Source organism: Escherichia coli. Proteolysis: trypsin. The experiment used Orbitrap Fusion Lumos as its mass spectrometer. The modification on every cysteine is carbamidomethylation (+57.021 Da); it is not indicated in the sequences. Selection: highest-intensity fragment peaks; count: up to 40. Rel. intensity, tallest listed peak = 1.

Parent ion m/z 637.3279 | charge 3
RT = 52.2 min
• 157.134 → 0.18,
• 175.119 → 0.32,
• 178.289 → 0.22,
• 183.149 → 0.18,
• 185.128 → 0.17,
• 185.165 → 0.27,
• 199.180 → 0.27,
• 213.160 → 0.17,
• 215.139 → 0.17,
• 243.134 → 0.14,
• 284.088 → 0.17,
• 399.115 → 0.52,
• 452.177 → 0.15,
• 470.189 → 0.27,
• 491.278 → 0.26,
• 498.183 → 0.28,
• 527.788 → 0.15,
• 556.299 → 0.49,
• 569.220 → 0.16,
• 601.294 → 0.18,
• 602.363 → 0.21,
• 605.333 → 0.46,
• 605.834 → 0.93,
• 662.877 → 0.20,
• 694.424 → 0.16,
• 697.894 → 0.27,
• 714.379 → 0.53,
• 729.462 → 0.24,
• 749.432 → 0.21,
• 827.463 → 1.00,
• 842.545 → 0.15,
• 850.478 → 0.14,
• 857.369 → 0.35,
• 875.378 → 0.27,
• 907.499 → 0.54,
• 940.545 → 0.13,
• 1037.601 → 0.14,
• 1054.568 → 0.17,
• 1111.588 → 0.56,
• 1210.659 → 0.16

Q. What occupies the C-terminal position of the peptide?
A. The residue is arginine (R).

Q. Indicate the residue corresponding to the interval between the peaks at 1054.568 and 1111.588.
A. Peak-to-peak difference 57.020; matches glycine (G), residue mass 57.021.

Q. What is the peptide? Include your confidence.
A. EGDDVALVGFGTFAVKER
Confidence in the match: 0.99

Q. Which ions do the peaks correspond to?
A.
605.834 → y11++
1111.588 → y10+
907.499 → y8+
399.115 → b4-H2O+
556.299 → y10++
175.119 → y1+
498.183 → b5-H2O+
697.894 → y13++
185.165 → int. LV-CO
749.432 → y6+
602.363 → y5+
157.134 → int. AL-CO
185.128 → int. AL
284.088 → b3-H2O+
1054.568 → y9+
213.160 → int. LV
569.220 → b6-H2O+
1210.659 → y11+
527.788 → y9++
850.478 → y7+

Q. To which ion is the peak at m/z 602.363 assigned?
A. That's y5+ at m/z 602.363, in other words the last 5 residues (AVKER), charge 1+.